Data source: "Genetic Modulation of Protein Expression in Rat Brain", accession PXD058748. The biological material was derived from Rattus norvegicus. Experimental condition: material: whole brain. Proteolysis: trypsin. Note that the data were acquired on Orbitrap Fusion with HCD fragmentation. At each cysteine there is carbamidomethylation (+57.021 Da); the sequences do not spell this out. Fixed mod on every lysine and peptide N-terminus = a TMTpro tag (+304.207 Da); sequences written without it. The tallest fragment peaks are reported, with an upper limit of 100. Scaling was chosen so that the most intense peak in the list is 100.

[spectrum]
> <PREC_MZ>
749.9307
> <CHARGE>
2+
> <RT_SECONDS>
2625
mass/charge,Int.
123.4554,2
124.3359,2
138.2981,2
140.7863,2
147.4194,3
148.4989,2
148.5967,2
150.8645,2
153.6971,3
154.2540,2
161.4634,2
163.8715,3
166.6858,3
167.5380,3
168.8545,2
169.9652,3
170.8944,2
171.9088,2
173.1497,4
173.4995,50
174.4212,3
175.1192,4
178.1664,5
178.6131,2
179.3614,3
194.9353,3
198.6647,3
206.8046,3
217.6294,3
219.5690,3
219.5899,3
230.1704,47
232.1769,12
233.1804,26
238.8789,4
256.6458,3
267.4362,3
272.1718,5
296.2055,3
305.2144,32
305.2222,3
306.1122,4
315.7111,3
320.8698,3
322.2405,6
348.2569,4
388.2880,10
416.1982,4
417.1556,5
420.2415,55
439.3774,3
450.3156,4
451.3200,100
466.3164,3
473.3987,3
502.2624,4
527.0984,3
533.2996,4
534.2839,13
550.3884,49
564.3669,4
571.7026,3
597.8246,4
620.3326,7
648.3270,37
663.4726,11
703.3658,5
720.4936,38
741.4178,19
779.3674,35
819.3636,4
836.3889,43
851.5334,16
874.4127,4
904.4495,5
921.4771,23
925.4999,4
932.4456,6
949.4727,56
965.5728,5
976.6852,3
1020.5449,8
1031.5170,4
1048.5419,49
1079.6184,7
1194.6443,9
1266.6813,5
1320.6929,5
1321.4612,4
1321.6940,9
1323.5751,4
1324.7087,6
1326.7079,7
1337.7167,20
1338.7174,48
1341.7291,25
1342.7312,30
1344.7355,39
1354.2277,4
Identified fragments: {"y1+ +K": 451.3200, "y2+ +V": 550.3884, "y3+ +L": 663.4726, "y4+ +G": 720.4936, "y5+ +M": 851.5334, "y6+ +N": 965.5728, "y7+ +N": 1079.6184, "b1+ +D": 420.2415, "b2+ +N": 534.2839, "b3+ +N": 648.3270, "b4+ +M": 779.3674, "b5+ +G": 836.3889, "b6+ +L": 949.4727, "b7+ +V": 1048.5419, "b5-NH3+": 819.3636, "b6-NH3+": 932.4456, "b7-NH3+": 1031.5170, "a3+": 620.3326, "a6+": 921.4771, "a7+": 1020.5449, "prec-NH3++": 741.4178, "NMGL internal": 416.1982, "NNMG internal": 417.1556, "whole tag": 305.2144}
Interpretation: DNNMGLVK (0.99)
PTMs: only the fixed ones; Molecular formula: C52[13C]14H113N13[15N]4O19S; Theoretical neutral mass: 1497.8470 Da; Backbone bonds with an ion: 7 of 7; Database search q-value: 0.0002; Stretches of unproven order: none